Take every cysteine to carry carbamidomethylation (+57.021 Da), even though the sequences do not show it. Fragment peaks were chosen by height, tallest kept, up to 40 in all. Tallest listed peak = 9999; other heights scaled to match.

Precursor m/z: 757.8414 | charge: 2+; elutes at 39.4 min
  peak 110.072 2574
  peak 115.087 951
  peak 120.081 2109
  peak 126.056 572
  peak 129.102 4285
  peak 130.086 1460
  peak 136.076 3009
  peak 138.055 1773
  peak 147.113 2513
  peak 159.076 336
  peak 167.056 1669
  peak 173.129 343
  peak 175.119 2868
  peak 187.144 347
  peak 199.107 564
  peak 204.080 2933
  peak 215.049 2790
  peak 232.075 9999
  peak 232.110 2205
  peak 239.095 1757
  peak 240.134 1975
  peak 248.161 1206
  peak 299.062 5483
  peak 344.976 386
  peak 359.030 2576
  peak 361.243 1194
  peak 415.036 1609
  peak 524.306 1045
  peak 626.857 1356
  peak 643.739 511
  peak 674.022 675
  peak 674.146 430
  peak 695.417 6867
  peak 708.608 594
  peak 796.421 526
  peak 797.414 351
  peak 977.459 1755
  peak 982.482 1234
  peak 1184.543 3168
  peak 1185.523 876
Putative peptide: ACVSDGESANYLTK
Reliability: 0.99
Close rivals: none
Precursor error: -2.4 ppm
Backbone bonds with an ion: 8 of 13
Ion assignments: 147.113 y1, 248.161 y2, 361.243 y3, 524.306 y4, 796.421 y7, 982.482 y9, 1184.543 y11, 232.075 b2, 129.102 y1-H2O, 130.086 y1-NH3, 204.080 a2, 136.076 imm Y

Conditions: Species sampled: Arabidopsis thaliana. Sample conditions: strain: Col-0; material: roots; treatment: naphthyl acetic acid; dose: 5 µM; time: 3 days after treatment (17 days growth); medium: 0.3x Murashige and Skoog, 1% sucrose, liquid; extract: anti-GFP co-immunoprecipitation of crosslinked microsomes. Peptides were generated by digestion with trypsin. Note that the instrument was Q Exactive.